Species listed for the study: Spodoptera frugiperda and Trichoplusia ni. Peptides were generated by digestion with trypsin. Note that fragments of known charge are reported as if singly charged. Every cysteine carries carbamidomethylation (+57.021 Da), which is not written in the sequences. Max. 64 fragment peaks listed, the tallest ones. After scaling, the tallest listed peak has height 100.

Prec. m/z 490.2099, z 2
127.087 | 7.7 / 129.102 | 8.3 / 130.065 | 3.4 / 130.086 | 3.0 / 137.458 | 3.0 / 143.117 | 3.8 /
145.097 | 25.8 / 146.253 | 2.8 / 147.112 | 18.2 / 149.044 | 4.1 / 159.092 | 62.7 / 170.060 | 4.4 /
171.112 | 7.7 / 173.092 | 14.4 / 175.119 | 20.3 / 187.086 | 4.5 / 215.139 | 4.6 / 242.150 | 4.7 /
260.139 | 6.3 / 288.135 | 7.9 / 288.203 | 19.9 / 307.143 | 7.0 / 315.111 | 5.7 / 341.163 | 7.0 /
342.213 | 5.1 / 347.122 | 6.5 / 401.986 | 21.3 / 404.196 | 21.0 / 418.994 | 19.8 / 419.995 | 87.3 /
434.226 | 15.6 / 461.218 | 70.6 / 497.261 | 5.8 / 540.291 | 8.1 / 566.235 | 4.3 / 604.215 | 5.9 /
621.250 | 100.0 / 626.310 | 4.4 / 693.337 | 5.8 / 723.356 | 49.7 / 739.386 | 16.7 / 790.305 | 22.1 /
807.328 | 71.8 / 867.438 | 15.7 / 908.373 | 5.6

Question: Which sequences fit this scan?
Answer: ATWCGPCK
Reliability: very high
Other contenders: none found

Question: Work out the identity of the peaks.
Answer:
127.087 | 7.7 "?" / 129.102 | 8.3 "y(1)-H2O" / 130.065 | 3.4 "?" / 130.086 | 3.0 "y(1)-NH3" / 137.458 | 3.0 "?" / 143.117 | 3.8 "?" /
145.097 | 25.8 "a(2)" / 146.253 | 2.8 "?" / 147.112 | 18.2 "y(1)" / 149.044 | 4.1 "?" / 159.092 | 62.7 "Imm-W" / 170.060 | 4.4 "?" /
171.112 | 7.7 "?" / 173.092 | 14.4 "b(2)" / 175.119 | 20.3 "?" / 187.086 | 4.5 "?" / 215.139 | 4.6 "?" / 242.150 | 4.7 "?" /
260.139 | 6.3 "int(TW-CO)" / 288.135 | 7.9 "int(TW)" / 288.203 | 19.9 "?" / 307.143 | 7.0 "y(2)" / 315.111 | 5.7 "int(CGP)" / 341.163 | 7.0 "b(3)-H2O" /
342.213 | 5.1 "?" / 347.122 | 6.5 "?" / 401.986 | 21.3 "?" / 404.196 | 21.0 "y(3)" / 418.994 | 19.8 "?" / 419.995 | 87.3 "?" /
434.226 | 15.6 "?" / 461.218 | 70.6 "y(4)" / 497.261 | 5.8 "?" / 540.291 | 8.1 "?" / 566.235 | 4.3 "?" / 604.215 | 5.9 "y(5)-NH3" /
621.250 | 100.0 "y(5)" / 626.310 | 4.4 "?" / 693.337 | 5.8 "?" / 723.356 | 49.7 "?" / 739.386 | 16.7 "?" / 790.305 | 22.1 "y(6)-NH3" /
807.328 | 71.8 "y(6)" / 867.438 | 15.7 "?" / 908.373 | 5.6 "y(7)"

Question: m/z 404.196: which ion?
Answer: At m/z 404.196 the ion is y(3), which denotes the last 3 residues (PCK), charge 1+.